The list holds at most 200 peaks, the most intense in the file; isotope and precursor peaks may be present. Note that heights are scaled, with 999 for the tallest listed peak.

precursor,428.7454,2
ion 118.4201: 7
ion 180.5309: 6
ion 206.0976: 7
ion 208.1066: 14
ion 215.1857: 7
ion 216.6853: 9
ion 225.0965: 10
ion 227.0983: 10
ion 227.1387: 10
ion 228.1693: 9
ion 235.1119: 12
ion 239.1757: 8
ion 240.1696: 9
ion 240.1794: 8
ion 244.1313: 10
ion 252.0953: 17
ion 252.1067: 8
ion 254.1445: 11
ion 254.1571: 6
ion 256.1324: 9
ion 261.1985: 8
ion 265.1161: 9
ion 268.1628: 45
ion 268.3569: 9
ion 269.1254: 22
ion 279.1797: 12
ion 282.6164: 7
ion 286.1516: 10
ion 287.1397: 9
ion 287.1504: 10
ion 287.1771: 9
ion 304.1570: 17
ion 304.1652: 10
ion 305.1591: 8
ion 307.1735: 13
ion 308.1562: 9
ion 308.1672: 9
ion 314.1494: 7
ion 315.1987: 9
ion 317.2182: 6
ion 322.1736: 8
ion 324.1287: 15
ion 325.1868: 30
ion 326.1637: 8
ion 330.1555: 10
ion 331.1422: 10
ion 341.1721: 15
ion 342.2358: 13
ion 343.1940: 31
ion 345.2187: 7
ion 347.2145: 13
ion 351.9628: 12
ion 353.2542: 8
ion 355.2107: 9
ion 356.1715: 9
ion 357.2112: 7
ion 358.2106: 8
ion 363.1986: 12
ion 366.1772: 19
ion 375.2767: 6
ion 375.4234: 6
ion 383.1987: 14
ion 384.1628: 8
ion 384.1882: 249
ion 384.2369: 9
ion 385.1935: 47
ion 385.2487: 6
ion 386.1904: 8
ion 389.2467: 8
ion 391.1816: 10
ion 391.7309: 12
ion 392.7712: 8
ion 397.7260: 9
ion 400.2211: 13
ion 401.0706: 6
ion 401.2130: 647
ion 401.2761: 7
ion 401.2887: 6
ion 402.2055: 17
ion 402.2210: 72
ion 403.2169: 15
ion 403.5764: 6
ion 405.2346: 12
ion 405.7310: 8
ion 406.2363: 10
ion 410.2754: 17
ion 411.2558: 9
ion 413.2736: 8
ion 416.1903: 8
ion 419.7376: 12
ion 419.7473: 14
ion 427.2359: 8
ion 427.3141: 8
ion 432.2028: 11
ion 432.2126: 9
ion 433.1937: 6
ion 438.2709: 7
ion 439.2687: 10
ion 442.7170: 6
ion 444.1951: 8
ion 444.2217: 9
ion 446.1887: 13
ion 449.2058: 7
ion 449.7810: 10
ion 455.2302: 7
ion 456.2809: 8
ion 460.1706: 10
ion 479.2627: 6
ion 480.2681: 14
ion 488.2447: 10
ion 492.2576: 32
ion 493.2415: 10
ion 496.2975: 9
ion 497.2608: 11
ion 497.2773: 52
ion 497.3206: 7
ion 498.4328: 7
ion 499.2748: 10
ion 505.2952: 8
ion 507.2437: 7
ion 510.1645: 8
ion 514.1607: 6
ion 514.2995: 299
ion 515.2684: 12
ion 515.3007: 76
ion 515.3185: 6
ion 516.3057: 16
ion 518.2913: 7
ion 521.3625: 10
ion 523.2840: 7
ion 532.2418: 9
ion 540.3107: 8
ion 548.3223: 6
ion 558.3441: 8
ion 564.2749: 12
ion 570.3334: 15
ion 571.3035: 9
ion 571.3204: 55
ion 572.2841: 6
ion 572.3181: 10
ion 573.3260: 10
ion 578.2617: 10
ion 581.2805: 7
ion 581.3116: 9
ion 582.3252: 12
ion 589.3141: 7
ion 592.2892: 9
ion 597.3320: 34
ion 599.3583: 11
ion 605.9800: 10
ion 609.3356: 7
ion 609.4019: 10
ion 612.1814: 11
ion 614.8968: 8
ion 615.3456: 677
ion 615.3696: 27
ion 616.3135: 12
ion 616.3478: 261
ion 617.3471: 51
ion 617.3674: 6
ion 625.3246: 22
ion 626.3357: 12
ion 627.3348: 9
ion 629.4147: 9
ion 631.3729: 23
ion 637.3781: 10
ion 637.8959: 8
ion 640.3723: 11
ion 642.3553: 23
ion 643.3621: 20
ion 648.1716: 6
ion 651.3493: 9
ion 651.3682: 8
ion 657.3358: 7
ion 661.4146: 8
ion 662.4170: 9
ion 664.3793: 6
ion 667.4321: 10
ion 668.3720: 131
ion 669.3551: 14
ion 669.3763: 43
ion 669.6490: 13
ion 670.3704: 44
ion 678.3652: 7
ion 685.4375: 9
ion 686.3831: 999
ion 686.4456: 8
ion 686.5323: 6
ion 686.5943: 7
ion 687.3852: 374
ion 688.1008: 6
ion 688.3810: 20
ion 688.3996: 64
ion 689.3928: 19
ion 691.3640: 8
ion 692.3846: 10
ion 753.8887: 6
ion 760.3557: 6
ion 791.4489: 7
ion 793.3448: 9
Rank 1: GLATLPER (confident)
PTMs: none
Molecular formula: C37H65N11O12
Monoisotopic mass: 855.4814 Da
Precursor error: -6.0 ppm
Explained intensity: 62%
Bonds covered: 5 of 7
Source protein: Glucagon receptor (GCGR, P47871)
Protein positions: 254-261
Organism: Homo sapiens
Peptide ends: one end was not made by the enzyme
Residues the ladder does not order: G1-L2, E7-R8
Fragment annotation:
304.1570 y2
401.2130 y3
514.2995 y4
615.3456 y5
686.3831 y6
343.1940 b4
456.2809 b5
286.1516 y2-H2O
287.1397 y2-NH3
383.1987 y3-H2O
384.1882 y3-NH3
497.2773 y4-NH3
597.3320 y5-H2O
668.3720 y6-H2O
669.3551 y6-NH3
391.7309 y7-NH3++
325.1868 b4-H2O
438.2709 b5-H2O
419.7473 parent-H2O++
385.1935 y3-NH3 isotope
515.3007 y4 isotope
516.3057 y4 2nd isotope
616.3478 y5 isotope
617.3471 y5 2nd isotope
669.3763 y6-H2O isotope

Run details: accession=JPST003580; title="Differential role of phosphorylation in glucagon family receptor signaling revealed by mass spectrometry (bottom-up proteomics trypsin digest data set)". Species of origin: Homo sapiens. The study asks which C-terminal tail residues of glucagon-family class B1 GPCRs (GCGR, GIPR, GLP-1R) become phosphorylated after agonist stimulation. In this bottom-up dataset, HEK293-derived cells transiently expressing FLAG-tagged GCGR or GIPR were stimulated for 10 min with 1 µM native peptide agonist or DMSO vehicle. In a further GCGR experiment, cells were treated with a biotinylated agonist or antagonist and the receptor was enriched on streptavidin. Receptors were immunoprecipitated or enriched and digested with trypsin for phosphopeptide quantification. Experimental condition: strain: FreeStyle 293-F; material: cells; treatment: glucagon (1-29); dose: 1 µM; time: 10 min. Enzyme: trypsin.